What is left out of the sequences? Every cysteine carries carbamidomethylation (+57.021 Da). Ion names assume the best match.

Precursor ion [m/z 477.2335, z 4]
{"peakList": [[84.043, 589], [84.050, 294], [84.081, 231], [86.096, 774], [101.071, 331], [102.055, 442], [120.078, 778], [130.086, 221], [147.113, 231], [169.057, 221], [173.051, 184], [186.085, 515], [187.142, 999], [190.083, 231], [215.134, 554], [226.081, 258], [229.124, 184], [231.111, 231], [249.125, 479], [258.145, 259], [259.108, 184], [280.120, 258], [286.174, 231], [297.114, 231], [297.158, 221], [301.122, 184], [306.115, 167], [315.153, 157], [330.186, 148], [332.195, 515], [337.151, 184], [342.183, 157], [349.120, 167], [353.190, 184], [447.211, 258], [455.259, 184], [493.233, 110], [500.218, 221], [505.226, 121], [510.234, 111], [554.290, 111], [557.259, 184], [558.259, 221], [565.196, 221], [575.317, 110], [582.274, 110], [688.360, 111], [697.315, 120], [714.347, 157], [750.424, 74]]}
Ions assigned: a2 at 187.142 | immonium F at 120.078 | immonium L/I at 86.096 | y3 at 332.195 | immonium E at 102.055 | immonium Q at 101.071 | y2-NH3 at 258.145 | y4 at 447.211 | immonium K-NH3 at 84.081 | y1 at 147.113 | b3 at 286.174 | y5-NH3 at 558.259 | y1-NH3 at 130.086 | y5-H2O at 557.259 | b7 at 714.347 | internal VEFE at 505.226 | b7-NH3 at 697.315 | y6 at 688.360
Top hit: TLAEGQNVEFEIQDGQK
Estimated confidence: strong
Lower-ranked matches: none
Elemental formula: C81H128N22O31; Intensity explained: 46%; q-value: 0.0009; Protein match: Cold shock-like protein CspC (cspC, P0A9Y8); Position in protein: 43-59; Neutral mass: 1904.905 Da; Residues whose order the peaks leave open: T1-A3, E4-N7, V8-E11, I12-Q13, G15-Q16

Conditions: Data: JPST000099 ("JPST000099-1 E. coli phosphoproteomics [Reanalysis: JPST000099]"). The material is from Escherichia coli. Experimental condition: extract: phosphopeptide enrichment. The proteins were cleaved with trypsin. The measurements were made on TripleTOF 5600.